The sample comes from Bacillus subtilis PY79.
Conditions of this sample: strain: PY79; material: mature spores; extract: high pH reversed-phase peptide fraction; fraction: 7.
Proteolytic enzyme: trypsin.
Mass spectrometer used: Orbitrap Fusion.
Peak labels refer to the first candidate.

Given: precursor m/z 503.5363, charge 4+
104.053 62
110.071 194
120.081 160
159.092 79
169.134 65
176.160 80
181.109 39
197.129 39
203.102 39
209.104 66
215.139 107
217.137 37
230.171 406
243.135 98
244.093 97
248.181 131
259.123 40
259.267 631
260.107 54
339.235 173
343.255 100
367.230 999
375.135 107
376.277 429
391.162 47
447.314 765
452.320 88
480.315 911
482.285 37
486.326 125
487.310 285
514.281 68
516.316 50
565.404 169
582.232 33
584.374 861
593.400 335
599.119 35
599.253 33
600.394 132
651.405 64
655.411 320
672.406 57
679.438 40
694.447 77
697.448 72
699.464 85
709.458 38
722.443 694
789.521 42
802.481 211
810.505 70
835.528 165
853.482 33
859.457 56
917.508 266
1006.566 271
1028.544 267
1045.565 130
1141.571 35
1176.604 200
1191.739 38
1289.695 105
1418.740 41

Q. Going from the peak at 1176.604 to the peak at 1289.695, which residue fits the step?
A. The two peaks differ by 113.091; this matches leucine or isoleucine (L/I), residue mass 113.084.

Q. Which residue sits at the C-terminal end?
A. That is lysine (K).

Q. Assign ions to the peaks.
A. {"376.277": "y1", "447.314": "y2", "584.374": "y3", "655.411": "y4", "802.481": "y5", "917.508": "y6", "1045.565": "y7", "1176.604": "y8", "1289.695": "y9", "1418.740": "y10", "367.230": "b1", "480.315": "b2", "593.400": "b3", "722.443": "b4", "835.528": "b5", "1028.544": "y7-NH3", "514.281": "y7-H2O(2+)", "339.235": "a1", "452.320": "a2", "565.404": "a3", "694.447": "a4", "181.109": "internal-AH-CO", "209.104": "internal-AH", "215.139": "internal-LE-CO", "243.135": "internal-LE", "244.093": "internal-QD", "260.107": "internal-MQ", "375.135": "internal-MQD", "391.162": "internal-QDF", "104.053": "imm(M)", "110.071": "imm(H)", "120.081": "imm(F)", "230.171": "intact tag"}

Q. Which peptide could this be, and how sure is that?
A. (tmt)-HLLELMQDFAHAK(tmt)
Estimated confidence: confident, 99%
Other contenders: none found

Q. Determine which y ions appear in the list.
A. y1, y2, y3, y4, y5, y6, y7, y8, y9 and y10.

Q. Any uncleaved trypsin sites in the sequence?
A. Missed cleavages: none.

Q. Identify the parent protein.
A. Stage IV sporulation protein A (spoIVA, P35149), residues 335 to 347.